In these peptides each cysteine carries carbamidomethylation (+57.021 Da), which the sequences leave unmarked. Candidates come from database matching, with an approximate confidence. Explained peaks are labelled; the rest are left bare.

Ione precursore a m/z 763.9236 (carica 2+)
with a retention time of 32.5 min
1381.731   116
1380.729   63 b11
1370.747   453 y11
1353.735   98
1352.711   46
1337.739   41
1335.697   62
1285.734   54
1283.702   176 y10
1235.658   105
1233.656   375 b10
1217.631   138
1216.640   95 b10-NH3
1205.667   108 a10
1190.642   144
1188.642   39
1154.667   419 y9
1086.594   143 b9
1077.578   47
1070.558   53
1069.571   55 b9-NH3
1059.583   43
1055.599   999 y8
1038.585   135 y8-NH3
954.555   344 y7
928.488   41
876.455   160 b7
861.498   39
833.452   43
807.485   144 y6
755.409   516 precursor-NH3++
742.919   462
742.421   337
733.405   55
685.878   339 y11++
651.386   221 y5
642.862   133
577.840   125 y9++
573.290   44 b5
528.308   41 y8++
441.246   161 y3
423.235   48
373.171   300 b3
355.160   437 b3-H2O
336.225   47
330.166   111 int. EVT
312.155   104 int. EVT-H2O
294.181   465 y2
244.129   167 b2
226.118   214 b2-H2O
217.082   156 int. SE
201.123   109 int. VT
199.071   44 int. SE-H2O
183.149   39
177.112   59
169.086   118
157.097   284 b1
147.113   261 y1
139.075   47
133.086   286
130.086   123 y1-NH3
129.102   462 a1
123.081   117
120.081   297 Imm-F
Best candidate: (+43.01)-LSEVTFRPLFFK
Assignment confidence: 0.99
Modified residues: carbamylation on the N-terminus; Share of listed intensity explained: 75%; Cleavages seen: 10 of 11; Source protein: HEAT repeat-containing protein 1 (HEATR1, Q9H583); Position in protein: 1907-1918; Species: Homo sapiens

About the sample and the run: Sample origin: Homo sapiens. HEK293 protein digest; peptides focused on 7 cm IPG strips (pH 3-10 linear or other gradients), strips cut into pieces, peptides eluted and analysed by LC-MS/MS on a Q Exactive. Sample conditions: run type: fraction series; strain: HEK293; material: cells; fraction: 16. enzyme=trypsin. Fragment ions were generated by HCD.